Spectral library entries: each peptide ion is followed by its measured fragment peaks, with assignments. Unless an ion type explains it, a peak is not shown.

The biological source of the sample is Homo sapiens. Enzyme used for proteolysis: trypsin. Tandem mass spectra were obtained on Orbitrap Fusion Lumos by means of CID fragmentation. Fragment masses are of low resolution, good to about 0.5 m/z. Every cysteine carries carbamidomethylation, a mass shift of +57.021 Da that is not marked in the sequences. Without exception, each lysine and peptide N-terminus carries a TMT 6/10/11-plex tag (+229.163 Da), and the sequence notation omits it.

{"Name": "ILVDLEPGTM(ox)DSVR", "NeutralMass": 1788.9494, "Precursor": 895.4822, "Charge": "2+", "data": [[912.7, 100, "b6"], [670.6, 99, "b4"], [878.5, 85, "y8"], [1120.6, 62, "y10"], [886.5, 37, "precursor-H2O 2+"], [1447.9, 30, "y13"], [1235.7, 25, "y11"], [1429.9, 25, "b11"], [555.5, 24, "b3"], [783.6, 23, "b5"], [456.3, 19, "b2"], [1102.6, 18, "y10-H2O"], [361.2, 17, "y3"]]}
ID confidence: 95%